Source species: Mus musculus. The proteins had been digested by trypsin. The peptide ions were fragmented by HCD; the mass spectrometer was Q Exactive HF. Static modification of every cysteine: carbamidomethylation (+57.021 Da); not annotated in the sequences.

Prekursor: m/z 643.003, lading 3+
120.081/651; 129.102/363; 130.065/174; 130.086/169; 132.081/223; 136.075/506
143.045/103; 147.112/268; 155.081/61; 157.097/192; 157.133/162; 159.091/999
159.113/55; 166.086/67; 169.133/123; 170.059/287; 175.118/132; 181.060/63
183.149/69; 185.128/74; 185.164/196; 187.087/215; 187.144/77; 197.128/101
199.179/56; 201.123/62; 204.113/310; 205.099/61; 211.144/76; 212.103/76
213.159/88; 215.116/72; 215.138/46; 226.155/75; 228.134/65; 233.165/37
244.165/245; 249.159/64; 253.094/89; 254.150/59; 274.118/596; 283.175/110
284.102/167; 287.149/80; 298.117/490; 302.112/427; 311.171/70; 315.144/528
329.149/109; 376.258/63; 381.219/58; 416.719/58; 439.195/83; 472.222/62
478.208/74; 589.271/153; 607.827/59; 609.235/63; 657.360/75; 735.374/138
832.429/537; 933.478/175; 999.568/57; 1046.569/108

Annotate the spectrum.
147.112 y1, 244.165 y2, 381.219 y3, 735.374 y6, 832.429 y7, 416.719 y7^2, 933.478 y8, 1046.569 y9, 302.112 b2, 472.222 b4, 129.102 y1-H2O, 130.086 y1-NH3, 226.155 y2-H2O, 284.102 b2-H2O, 274.118 a2, 212.103 int(GGP), 254.150 int(GPV), 311.171 int(VGGP), 589.271 int(PPQEH), 159.091 imm(W)

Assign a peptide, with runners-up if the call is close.
DWLGVGGPVLTPPQEHPK, 99%

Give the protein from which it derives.
Single-strand selective monofunctional uracil DNA glycosylase (Smug1, Q6P5C5), residues 108 to 125.